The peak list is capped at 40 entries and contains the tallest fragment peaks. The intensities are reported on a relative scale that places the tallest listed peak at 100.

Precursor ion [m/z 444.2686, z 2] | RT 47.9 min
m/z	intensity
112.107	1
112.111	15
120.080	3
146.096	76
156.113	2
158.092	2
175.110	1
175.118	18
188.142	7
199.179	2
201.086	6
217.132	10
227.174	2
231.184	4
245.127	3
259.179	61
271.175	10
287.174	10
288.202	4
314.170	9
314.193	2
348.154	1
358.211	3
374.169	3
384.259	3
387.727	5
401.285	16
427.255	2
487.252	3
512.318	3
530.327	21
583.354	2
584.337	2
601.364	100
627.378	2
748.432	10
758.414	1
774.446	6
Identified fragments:
mz,ion
175.12,y1 +R
288.20,y2 +I
401.29,y3 +I
530.33,y4 +E
601.36,y5 +A
748.43,y6 +F
287.17,b2 +(+26)-IF
358.21,b3 +A
487.25,b4 +E
158.09,y1-NH3
271.18,y2-NH3
384.26,y3-NH3
512.32,y4-H2O
583.35,y5-H2O
584.34,y5-NH3
112.11,a1
259.18,a2
199.18,internal II-CO
201.09,internal AE
227.17,internal II
314.17,internal AEI
348.15,internal FAE
427.26,internal AEII
120.08,imm(F)
Best match: (+26)-IFAEIIR, probability 80%
Neutral mass: 886.523 Da

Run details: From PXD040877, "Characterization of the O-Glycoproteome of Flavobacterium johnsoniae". Sample origin: Flavobacterium johnsoniae UW101. The sample: strain: UW101; material: soluble fraction; extract: SDS-PAGE gel bands, trypsin digest. Digestion: trypsin. Which instrument? Orbitrap Fusion Lumos.